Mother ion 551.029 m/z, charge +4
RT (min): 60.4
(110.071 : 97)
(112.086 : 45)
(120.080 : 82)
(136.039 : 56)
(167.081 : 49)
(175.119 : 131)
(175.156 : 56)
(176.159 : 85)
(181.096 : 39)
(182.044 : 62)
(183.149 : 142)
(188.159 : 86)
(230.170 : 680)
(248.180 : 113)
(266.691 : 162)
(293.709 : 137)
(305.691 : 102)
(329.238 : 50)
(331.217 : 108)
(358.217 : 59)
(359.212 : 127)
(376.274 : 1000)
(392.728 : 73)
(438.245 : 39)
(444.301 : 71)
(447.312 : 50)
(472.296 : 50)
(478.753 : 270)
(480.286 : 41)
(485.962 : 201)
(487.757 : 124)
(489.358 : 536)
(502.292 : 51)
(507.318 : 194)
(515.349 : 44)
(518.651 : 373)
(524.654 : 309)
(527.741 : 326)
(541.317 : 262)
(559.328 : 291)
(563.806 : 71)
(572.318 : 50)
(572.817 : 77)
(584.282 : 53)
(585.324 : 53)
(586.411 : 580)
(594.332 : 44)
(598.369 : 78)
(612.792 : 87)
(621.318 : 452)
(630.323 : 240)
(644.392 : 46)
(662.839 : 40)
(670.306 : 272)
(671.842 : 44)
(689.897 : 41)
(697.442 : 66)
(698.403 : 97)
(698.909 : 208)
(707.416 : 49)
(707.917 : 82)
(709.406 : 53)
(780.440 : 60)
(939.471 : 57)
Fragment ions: y1+ at 376.274; y2+ at 489.358; y3+ at 586.411; y3++ at 293.709; b1+ at 331.217; b2+ at 444.301; b3+ at 559.328; b4++ at 358.217; b7++ at 527.741; b8++ at 584.282; b9++ at 612.792; b10++ at 670.306; y4-H2O+ at 697.442; b3-H2O+ at 541.317; b4-NH3+ at 698.403; b5-H3PO4++ at 392.728; b7-H3PO4++ at 478.753; b9-H3PO4++ at 563.806; b10-H3PO4++ at 621.318; Imm-R-NH3 at 112.086; cleaved tag at 230.170
Possible sequences: {"(tmt)-TLDRS(ph)GDLGDM(ox)EPLK(tmt)": "99%"}
Chemical formula: C84[13C]8H156N21[15N]2O34PS | Monoisotopic mass: 2200.0852 Da | Bonds covered: 11 of 14 | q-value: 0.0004 | Protein's organism: Homo sapiens | Residues the ladder does not order: S5-D7, M11-E12

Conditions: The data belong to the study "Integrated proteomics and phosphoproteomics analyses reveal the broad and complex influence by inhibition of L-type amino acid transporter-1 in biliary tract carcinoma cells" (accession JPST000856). The sample was sourced from Homo sapiens. Recorded for this sample: strain: KKU-213; material: biliary tract cancer cells; extract: IMAC phosphopeptide enrichment. Proteins were cut into peptides with trypsin. The instrument was Q Exactive.